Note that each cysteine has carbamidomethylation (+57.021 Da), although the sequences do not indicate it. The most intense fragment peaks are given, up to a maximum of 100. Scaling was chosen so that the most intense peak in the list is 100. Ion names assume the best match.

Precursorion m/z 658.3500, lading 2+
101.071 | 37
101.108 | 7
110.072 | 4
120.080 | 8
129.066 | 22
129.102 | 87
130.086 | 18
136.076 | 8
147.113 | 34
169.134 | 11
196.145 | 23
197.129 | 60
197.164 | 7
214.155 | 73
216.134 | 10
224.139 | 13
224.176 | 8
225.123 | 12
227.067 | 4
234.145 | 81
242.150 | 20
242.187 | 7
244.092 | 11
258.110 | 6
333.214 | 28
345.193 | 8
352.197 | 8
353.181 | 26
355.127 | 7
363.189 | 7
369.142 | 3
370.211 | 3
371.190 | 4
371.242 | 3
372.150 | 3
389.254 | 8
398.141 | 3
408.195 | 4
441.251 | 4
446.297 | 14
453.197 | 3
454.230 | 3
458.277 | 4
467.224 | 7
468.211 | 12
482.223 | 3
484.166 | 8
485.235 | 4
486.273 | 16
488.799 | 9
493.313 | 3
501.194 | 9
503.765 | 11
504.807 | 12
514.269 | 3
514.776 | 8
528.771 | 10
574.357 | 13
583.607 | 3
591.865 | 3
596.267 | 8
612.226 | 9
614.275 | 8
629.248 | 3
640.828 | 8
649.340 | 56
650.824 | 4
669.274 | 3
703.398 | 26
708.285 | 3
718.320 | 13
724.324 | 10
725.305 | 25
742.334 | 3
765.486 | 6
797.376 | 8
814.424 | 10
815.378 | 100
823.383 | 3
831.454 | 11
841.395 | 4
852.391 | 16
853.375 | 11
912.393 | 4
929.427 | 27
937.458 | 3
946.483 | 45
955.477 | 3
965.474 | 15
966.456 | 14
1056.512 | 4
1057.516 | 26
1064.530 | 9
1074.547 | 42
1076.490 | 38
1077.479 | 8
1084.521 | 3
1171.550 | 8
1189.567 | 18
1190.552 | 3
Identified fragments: 129.102 = y1-H2O+; 234.145 = y2+; 214.155 = a2+; 649.340 = precursor-H2O++; 946.483 = y8+; 1074.547 = y9+; 101.071 = a1+; 147.113 = y1+; 333.214 = y3+; 353.181 = b3-NH3+; 1057.516 = y9-NH3+; 703.398 = y6+; 725.305 = b6-NH3+; 242.150 = b2+; 130.086 = y1-NH3+; 852.391 = b7-H2O+; 965.474 = b8-H2O+; 446.297 = y4+; 966.456 = b8-NH3+; 574.357 = y5+; 224.139 = b2-H2O+; 225.123 = b2-NH3+; 468.211 = b4-NH3+; 831.454 = y7+; 853.375 = b7-NH3+; 244.092 = int(QD); 724.324 = b6-H2O+; 528.771 = y9-H2O++; 216.134 = y2-H2O+; 814.424 = y7-NH3+; 501.194 = int(QDQE); 1064.530 = b9-H2O+; 596.267 = b5-NH3+; 467.224 = b4-H2O+; 101.108 = imm K; 258.110 = int(QE); 371.190 = int(EQL); 485.235 = b4+; 742.334 = b6+; 372.150 = int(QDQ); 370.211 = b3+
ID: QIQDQEQLVSK
How sure: 99%
Precursor mass error: +5.7 ppm | Source protein: Centromere protein F (CENPF, P49454) | Residues: 2530-2540 | Measured neutral mass: 1314.685 Da
Apparently also in the isolation window: KLFNPPEESEK/2 at m/z 659.34, with 242.187 = b2+; 363.189 = y3+; 389.254 = b3+; 718.320 = y6+; 815.378 = y7+; 1076.490 = y9+; 1189.567 = y10+

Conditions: Derived from Homo sapiens. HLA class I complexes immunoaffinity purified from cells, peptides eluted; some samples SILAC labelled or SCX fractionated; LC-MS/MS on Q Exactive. Fragmentation was done with HCD.